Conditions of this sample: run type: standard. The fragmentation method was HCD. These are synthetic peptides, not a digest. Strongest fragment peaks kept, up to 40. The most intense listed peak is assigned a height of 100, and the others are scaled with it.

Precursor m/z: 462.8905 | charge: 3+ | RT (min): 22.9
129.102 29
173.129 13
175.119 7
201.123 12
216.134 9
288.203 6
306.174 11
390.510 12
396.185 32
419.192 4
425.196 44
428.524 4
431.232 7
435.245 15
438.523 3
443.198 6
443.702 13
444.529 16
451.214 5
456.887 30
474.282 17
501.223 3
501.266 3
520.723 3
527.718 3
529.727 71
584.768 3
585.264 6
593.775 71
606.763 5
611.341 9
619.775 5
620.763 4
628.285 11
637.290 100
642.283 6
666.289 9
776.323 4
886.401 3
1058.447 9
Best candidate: LSKGDC(cam)DHWLR
How sure: 0.99
PTMs: carbamidomethylation on C6; Formula: C59H91N19O18S; Theoretical neutral mass: 1385.6510 Da; Cleavages seen: 8 of 10; Order taken from the database: G4-D5, C6-D7
Peaks accounted for: 173.129 a2, 175.119 y1, 201.123 b2, 216.134 int(SK), 288.203 y2, 306.174 y4++, 396.185 y9+++, 425.196 y10+++, 443.702 y6++, 456.887 prec-H2O+++, 474.282 y3, 501.266 b5, 520.723 y8-H2O++, 529.727 y8++, 584.768 y9-H2O++, 585.264 y9-NH3++, 593.775 y9++, 611.341 y4, 628.285 y10-H2O++, 637.290 y10++, 776.323 b7, 886.401 y6, 1058.447 y8